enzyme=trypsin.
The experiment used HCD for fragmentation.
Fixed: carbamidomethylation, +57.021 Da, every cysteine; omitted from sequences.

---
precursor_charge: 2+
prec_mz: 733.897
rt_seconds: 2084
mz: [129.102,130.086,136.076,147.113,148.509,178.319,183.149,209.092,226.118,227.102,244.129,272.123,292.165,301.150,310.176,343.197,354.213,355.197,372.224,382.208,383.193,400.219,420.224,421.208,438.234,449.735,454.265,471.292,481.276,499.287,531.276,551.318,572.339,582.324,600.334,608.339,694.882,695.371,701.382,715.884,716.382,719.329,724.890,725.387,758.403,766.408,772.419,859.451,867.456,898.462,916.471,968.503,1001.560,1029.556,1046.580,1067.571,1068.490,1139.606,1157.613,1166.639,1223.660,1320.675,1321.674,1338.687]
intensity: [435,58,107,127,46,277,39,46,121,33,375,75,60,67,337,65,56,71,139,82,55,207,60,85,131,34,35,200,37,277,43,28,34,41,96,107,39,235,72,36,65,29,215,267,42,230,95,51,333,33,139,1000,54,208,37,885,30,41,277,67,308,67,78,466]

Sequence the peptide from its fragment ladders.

Neutral mass 1465.779 Da (precursor m/z 733.897, 2+).

For the y series, read from the C-terminus and start from water plus a proton (19.018):
y1 147.113: +128.095 = K
y2 310.176: +163.063 = Y
y3 438.234: +128.058 = Q
y4 551.318: +113.084 = L/I
y5 608.339: +57.021 = G
y6 695.371: +87.032 = S
y7 766.408: +71.037 = A
y8 867.456: +101.048 = T
y9 968.503: +101.047 = T
y10 1067.571: +99.068 = V
y11 1166.639: +99.068 = V
y12 1223.660: +57.021 = G
y13 1338.687: +115.027 = D
Remainder from the last y ion to MH+: 128.10 = K

For the b series, read from the N-terminus and start from a proton (1.007):
b2 244.129: +243.122 = maybe D + K, or R + S; order not shown
b3 301.150: +57.021 = G
b4 400.219: +99.069 = V
b5 499.287: +99.068 = V
b6 600.334: +101.047 = T
b7 701.382: +101.048 = T
b8 772.419: +71.037 = A
b9 859.451: +87.032 = S
b10 916.471: +57.020 = G
b11 1029.556: +113.085 = L/I
b12 1157.613: +128.057 = Q
b13 1320.675: +163.062 = Y
What is left from the last b ion to MH+ less water: 128.10 = K

Spectrum assigned to KDGVVTTASGLQYK (calc. 1465.778 Da). The ladders do not distinguish L from I.

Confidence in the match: 99%
Labelled peaks:
| m/z | ion |
|---|---|
| 147.11 | y1 |
| 310.18 | y2 |
| 438.23 | y3 |
| 551.32 | y4 |
| 608.34 | y5 |
| 695.37 | y6 |
| 766.41 | y7 |
| 867.46 | y8 |
| 968.50 | y9 |
| 1067.57 | y10 |
| 1166.64 | y11 |
| 1223.66 | y12 |
| 1338.69 | y13 |
| 244.13 | b2 |
| 301.15 | b3 |
| 400.22 | b4 |
| 499.29 | b5 |
| 600.33 | b6 |
| 701.38 | b7 |
| 772.42 | b8 |
| 859.45 | b9 |
| 916.47 | b10 |
| 1029.56 | b11 |
| 1157.61 | b12 |
| 1320.68 | b13 |
| 129.10 | y1-H2O |
| 130.09 | y1-NH3 |
| 292.17 | y2-H2O |
| 420.22 | y3-H2O |
| 421.21 | y3-NH3 |
| 226.12 | b2-H2O |
| 227.10 | b2-NH3 |
| 382.21 | b4-H2O |
| 383.19 | b4-NH3 |
| 481.28 | b5-H2O |
| 582.32 | b6-H2O |
| 898.46 | b10-H2O |
| 449.74 | b10-H2O++ |
| 1139.61 | b12-H2O |
| 372.22 | a4 |
| 471.29 | a5 |
| 572.34 | a6 |
| 1001.56 | a11 |
| 724.89 | p-H2O++ |
| 725.39 | p-NH3++ |
| 272.12 | internal DGV |
| 136.08 | imm(Y) |
| 1321.67 | b13 isotope |